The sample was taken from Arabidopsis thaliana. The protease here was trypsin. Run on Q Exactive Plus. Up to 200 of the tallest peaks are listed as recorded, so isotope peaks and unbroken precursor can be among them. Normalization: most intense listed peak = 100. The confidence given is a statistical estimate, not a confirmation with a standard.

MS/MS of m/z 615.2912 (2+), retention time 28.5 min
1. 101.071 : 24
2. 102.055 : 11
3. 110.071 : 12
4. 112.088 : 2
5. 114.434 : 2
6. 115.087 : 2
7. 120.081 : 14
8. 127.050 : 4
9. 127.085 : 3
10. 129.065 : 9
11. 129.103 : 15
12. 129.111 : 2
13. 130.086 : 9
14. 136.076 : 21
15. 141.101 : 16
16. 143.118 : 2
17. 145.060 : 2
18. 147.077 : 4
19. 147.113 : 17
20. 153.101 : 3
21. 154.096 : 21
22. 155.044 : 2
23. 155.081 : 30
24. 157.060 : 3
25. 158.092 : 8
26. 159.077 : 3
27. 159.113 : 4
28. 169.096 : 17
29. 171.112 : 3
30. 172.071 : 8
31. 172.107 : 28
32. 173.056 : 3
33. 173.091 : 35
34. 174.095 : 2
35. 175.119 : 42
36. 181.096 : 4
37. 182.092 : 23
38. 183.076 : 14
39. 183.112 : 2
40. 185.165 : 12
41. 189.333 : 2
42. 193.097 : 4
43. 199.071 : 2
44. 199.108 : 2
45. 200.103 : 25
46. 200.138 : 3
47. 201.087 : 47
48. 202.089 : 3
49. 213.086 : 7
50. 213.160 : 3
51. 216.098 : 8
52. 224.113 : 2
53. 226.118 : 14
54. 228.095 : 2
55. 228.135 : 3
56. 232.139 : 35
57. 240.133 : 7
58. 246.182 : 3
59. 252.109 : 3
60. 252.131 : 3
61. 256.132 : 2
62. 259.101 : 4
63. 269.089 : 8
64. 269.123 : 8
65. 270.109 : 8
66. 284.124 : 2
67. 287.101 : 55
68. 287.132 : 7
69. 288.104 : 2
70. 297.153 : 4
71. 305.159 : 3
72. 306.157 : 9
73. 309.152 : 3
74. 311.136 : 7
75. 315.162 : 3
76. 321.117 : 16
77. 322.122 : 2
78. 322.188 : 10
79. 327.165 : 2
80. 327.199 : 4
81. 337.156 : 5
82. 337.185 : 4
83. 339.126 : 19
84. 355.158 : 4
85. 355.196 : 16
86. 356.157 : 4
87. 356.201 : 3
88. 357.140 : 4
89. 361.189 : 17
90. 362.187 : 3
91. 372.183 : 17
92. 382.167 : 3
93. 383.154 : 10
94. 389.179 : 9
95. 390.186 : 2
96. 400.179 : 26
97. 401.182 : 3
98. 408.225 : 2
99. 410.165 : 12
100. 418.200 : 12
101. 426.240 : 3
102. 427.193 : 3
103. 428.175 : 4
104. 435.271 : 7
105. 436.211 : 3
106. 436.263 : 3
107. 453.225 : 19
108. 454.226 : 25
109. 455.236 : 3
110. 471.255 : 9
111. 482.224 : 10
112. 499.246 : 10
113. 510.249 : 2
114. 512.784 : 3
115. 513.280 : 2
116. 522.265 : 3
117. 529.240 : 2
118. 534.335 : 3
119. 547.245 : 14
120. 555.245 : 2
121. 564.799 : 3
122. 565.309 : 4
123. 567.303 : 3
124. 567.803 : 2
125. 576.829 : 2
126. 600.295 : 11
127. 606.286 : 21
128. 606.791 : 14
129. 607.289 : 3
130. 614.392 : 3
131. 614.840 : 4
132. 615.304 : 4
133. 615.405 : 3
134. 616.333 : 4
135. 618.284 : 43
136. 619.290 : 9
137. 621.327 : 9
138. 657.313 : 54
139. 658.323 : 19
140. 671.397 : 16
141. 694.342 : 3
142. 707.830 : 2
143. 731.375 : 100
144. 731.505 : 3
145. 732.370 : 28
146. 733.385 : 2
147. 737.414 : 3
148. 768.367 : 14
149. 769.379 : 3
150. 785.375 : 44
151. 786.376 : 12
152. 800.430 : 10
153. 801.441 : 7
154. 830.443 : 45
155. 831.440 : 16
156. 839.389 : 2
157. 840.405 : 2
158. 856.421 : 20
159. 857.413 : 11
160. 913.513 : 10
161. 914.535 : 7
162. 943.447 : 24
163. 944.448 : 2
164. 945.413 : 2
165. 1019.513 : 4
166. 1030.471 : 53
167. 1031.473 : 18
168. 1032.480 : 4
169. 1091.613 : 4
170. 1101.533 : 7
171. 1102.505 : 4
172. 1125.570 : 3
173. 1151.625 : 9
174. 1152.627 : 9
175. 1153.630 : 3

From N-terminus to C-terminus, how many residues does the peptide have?
Length: 11 residues.

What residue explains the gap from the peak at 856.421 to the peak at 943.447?
Observed 87.026, residue mass 87.032, matched to serine (S).

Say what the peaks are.
a1 (101.071), imm(R-NH3) (112.088), imm(F) (120.081), y1-NH3 (158.092), a2 (172.107), y1 (175.119), b2-H2O (182.092), b2-NH3 (183.076), b2 (200.103), b3-H2O (269.123), b3-NH3 (270.109), b3 (287.132), y2 (306.157), b4-H2O (356.157), b4-NH3 (357.140), b5-H2O (427.193), b5-NH3 (428.175), y3 (453.225), b6-H2O (555.245), y4 (600.295), p-H2O++ (606.286), p-H2O++ isotope (606.791), p-H2O++ 2nd isotope (607.289), y5 (657.313), y6 (785.375), y6 isotope (786.376), y7-NH3 (839.389), y7 (856.421), y8 (943.447), y8 isotope (944.448), y9 (1030.471), y9 isotope (1031.473), y9 2nd isotope (1032.480), y10 (1101.533)

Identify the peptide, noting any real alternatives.
QASSAQGFFMR
Est. probability: 99%
Alternative assignments: -

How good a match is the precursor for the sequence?
Theoretical m/z 615.2902; mass error +1.6 ppm.

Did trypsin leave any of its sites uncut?
None present.